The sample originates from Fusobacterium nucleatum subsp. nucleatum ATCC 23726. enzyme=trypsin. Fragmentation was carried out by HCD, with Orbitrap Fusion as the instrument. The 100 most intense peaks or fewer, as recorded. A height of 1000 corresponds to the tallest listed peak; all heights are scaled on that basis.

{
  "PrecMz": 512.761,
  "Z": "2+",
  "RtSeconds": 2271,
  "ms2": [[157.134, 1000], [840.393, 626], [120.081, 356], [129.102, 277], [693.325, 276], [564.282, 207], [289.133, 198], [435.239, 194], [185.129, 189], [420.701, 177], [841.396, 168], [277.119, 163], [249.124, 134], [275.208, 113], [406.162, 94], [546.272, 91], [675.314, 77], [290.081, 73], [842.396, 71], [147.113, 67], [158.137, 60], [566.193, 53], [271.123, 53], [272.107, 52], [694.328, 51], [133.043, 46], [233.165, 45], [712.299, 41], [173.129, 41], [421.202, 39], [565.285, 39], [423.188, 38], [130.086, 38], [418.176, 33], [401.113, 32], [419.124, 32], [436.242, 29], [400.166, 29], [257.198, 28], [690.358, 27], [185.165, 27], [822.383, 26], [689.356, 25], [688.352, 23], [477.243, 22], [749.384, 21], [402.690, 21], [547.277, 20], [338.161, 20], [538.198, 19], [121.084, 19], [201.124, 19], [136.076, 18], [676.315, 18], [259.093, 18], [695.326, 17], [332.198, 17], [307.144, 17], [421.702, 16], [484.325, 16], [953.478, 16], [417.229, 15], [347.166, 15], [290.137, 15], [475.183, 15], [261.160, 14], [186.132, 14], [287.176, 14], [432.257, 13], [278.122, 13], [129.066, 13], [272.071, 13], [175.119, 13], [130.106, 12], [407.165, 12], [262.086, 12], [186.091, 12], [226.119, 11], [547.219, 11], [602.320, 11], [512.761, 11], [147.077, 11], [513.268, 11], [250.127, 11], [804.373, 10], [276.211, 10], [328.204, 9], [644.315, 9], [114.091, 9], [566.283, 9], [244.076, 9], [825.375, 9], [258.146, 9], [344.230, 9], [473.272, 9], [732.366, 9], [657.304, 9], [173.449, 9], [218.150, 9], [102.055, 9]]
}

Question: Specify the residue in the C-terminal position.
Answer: Lysine, i.e. K.

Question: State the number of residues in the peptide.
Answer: The peptide is 8 residues long.

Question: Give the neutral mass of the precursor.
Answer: That works out to 1023.507 Da: (m/z − 1.00728) × 2.

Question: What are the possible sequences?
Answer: AIFEEC[Carbamidomethyl]KK
Confidence: 0.99

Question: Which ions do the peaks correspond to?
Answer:
a2	157.134
y6	840.393
F immonium	120.081
y1-H2O	129.102
y5	693.325
y4	564.282
internal C[Carbamidomethyl]K	289.133
y3	435.239
b2	185.129
y6 2+	420.701
y6 M+1	841.396
internal FE	277.119
internal FE-CO	249.124
y2	275.208
internal FEE	406.162
y4-H2O	546.272
y5-H2O	675.314
internal EC[Carbamidomethyl]	290.081
y6 M+2	842.396
y1	147.113
a2 M+1	158.137
internal FEEC[Carbamidomethyl]	566.193
y5 M+1	694.328
C(cam) immonium	133.043
internal IF-CO	233.165
y6 2+ M+1	421.202
y4 M+1	565.285
y1-NH3	130.086
internal EC[Carbamidomethyl]K	418.176
internal EEC[Carbamidomethyl]-H2O	401.113
internal EEC[Carbamidomethyl]	419.124
y3 M+1	436.242
internal EC[Carbamidomethyl]K-H2O	400.166
y2-H2O	257.198
y6-H2O	822.383
y7 2+	477.243
y4-H2O M+1	547.277
y5-H2O 2+	338.161
F immonium M+1	121.084
y5-H2O M+1	676.315
internal EE	259.093
y5 M+2	695.326
b3	332.198
y6 2+ M+2	421.702
y7	953.478
y3-H2O	417.229
y5 2+	347.166
internal C[Carbamidomethyl]K M+1	290.137
internal IF	261.160
b2 M+1	186.132
internal FE M+1	278.122
internal EC[Carbamidomethyl]-H2O	272.071
y1-H2O M+1	130.106
internal FEE M+1	407.165
internal EC[Carbamidomethyl]-CO	262.086
internal EEC[Carbamidomethyl]K	547.219
precursor 2+	512.761
internal FE-CO M+1	250.127
y2 M+1	276.211
y4 M+2	566.283
E immonium	102.055

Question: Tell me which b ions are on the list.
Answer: b2 and b3.

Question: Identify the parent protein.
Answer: Phosphoenolpyruvate-protein phosphotransferase (ptsP, D5RFR8), residues 407 to 414.

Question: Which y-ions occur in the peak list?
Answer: y1, y2, y3, y4, y5, y6 and y7.

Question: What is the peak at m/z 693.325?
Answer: Identity of m/z 693.325: y5 - the last 5 residues (EECKK), charge 1+.